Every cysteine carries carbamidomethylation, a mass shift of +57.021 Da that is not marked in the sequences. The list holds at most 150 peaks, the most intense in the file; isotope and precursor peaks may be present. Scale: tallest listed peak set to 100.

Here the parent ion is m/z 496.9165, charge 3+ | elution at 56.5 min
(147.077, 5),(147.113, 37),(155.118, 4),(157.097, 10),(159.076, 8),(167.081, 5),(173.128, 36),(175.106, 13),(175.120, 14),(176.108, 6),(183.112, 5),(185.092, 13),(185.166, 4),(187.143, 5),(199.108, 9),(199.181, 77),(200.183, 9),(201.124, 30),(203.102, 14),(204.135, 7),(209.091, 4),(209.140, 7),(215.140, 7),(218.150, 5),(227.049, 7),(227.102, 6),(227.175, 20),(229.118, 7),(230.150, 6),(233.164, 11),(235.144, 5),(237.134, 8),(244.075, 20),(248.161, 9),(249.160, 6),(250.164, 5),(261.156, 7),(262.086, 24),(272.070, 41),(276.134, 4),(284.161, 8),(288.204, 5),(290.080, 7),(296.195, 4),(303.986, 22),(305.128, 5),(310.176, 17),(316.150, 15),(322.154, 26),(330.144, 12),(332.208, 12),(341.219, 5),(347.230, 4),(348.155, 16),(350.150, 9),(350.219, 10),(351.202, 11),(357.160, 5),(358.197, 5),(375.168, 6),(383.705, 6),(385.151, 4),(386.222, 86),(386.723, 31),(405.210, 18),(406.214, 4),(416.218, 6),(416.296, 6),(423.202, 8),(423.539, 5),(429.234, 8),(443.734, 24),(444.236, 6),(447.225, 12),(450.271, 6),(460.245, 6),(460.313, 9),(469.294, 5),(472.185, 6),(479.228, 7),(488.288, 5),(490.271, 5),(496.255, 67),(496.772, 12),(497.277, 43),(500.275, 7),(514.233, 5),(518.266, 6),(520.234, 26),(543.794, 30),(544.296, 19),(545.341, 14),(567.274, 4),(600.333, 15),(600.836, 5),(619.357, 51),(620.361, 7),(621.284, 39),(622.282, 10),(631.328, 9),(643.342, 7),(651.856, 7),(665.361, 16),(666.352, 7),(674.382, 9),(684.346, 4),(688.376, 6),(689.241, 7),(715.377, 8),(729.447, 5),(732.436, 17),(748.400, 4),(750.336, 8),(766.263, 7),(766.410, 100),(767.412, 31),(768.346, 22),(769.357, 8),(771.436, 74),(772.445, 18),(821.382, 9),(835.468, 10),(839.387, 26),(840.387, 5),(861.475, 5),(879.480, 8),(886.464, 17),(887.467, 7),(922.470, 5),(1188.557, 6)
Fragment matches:
147.11 y1
416.30 y3
545.34 y4
674.38 y5
771.44 y6
386.22 y6++
886.46 y7
443.73 y7++
500.28 y8++
543.79 y9++
600.33 y10++
290.08 b2
272.07 b2-H2O
385.15 b3-H2O
472.19 b4-H2O
262.09 a2
375.17 a3
316.15 int. SLD
429.23 int. LSLD
386.72 y6++ isotope
444.24 y7++ isotope
544.30 y9++ isotope
600.84 y10++ isotope
772.45 y6 isotope
887.47 y7 isotope
Likeliest peptide: ECLSLDPEELRK
Match confidence: 99%
Alternatives: n/a
Monoisotopic mass: 1487.7290 Da
Explained intensity: 28%
Cleavages seen: 9 of 11
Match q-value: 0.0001
Source protein: Oxidation resistance protein 1 (NCOA7, F1MP72)
Protein positions: 437-448
Taxon: Bos taurus
Stretches of unproven order: E1-C2, L10-R11
Probably mixed in: LITSQVFGK [z=2] - y2 204.14, b2 227.18, y3 351.20, y4 450.27, y6 665.36, y7 766.41

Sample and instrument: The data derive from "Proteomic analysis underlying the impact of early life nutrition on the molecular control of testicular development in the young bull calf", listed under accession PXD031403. The sample derives from Bos taurus. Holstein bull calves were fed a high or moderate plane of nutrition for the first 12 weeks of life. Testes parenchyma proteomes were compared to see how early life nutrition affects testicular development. Sample details: material: testes parenchyma. Proteolytic enzyme: trypsin. Tandem mass spectra were obtained on Q Exactive by means of HCD fragmentation.